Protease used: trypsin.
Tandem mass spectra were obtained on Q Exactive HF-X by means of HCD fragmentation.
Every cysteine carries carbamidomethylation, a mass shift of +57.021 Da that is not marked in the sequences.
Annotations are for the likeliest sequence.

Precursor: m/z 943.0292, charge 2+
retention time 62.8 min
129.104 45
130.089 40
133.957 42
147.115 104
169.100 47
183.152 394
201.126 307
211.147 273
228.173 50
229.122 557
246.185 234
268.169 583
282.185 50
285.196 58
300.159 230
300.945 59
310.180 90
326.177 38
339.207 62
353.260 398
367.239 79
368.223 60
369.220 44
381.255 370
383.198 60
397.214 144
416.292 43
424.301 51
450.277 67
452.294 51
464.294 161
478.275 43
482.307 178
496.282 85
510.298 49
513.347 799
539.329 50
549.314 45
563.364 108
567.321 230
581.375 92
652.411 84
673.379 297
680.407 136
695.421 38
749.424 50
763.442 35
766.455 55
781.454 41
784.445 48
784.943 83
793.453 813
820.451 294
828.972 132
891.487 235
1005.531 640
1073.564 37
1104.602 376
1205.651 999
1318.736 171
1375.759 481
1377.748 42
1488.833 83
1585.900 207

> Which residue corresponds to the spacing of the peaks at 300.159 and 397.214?
Spacing 97.055 -> proline (P), residue mass 97.053.

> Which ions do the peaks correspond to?
129.104 -> y(1)-H2O+, 130.089 -> y(1)-NH3+, 147.115 -> y(1)+, 169.100 -> internal AP, 183.152 -> internal PL-CO, 201.126 -> a(2)+, 211.147 -> internal PL, 228.173 -> y(2)-H2O+, 229.122 -> b(2)+, 246.185 -> y(2)+, 268.169 -> internal PLG, 282.185 -> internal LAP, 300.159 -> b(3)+, 339.207 -> internal APLG, 367.239 -> internal PGIV, 369.220 -> a(4)+, 381.255 -> internal PLGI, 397.214 -> b(4)+, 416.292 -> y(4)+, 482.307 -> a(5)+, 510.298 -> b(5)+, 513.347 -> y(5)+, 539.329 -> a(6)+, 549.314 -> b(6)-H2O+, 567.321 -> b(6)+, 581.375 -> internal PLGITV, 652.411 -> a(7)+, 673.379 -> y(6)+, 680.407 -> b(7)+, 763.442 -> b(8)-H2O+, 781.454 -> b(8)+, 784.445 -> y(15)-H2O++, 784.943 -> y(15)-NH3++, 793.453 -> y(15)++, 820.451 -> y(7)+, 828.972 -> y(16)++, 891.487 -> y(8)+, 1005.531 -> y(9)+, 1104.602 -> y(10)+, 1205.651 -> y(11)+, 1318.736 -> y(12)+, 1375.759 -> y(13)+, 1488.833 -> y(14)+, 1585.900 -> y(15)+

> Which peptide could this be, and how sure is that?
DLAPLGITVNAFCPGIVK
ID confidence: 0.99

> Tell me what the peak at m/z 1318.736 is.
The peak at m/z 1318.736 is the ion y(12)+, which here means the last 12 residues (ITVNAFCPGIVK), charge 1+.

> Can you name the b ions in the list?
b2, b3, b4, b5, b6, b7 and b8.